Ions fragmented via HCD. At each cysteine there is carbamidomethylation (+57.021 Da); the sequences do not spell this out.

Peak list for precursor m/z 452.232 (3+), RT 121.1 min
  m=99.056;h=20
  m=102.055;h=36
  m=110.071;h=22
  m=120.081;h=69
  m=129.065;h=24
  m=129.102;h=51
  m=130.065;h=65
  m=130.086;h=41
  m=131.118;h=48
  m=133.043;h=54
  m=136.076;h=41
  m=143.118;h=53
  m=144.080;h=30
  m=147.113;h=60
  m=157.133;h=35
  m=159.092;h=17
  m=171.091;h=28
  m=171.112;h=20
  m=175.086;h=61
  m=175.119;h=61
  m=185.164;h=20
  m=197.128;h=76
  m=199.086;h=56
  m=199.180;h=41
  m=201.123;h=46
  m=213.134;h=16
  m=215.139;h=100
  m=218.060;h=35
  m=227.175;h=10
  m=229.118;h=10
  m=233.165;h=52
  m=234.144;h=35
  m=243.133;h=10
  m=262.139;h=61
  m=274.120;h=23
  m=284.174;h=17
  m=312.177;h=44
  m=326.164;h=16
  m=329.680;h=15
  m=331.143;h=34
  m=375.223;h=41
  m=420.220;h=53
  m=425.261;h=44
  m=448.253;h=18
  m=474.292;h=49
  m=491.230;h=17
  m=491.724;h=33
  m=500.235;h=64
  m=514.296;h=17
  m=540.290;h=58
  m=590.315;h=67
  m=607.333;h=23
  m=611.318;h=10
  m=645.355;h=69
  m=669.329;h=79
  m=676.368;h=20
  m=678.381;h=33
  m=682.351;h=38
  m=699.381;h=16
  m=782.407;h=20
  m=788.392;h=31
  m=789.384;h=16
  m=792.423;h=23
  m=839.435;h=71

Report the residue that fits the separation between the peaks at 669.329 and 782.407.
For a gap of 113.078, the match is leucine or isoleucine (L/I), with residue mass 113.084.

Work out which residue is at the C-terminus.
Arginine, symbol R.

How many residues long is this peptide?
Its length is 11 residues.

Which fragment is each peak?
102.055: a1+, 110.071: H immonium, 133.043: C(cam) immonium, 175.119: y1+, 213.134: y3++, 215.139: a2+, 243.133: b2+, 312.177: y2+, 326.164: y5-H2O++, 331.143: int. LCG, 420.220: y7++, 425.261: y3+, 491.230: y8-H2O++, 491.724: y8-NH3++, 500.235: y8++, 540.290: y4+, 669.329: y5+, 782.407: y6+, 839.435: y7+

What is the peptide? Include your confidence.
EILCGLEDLHR [99%]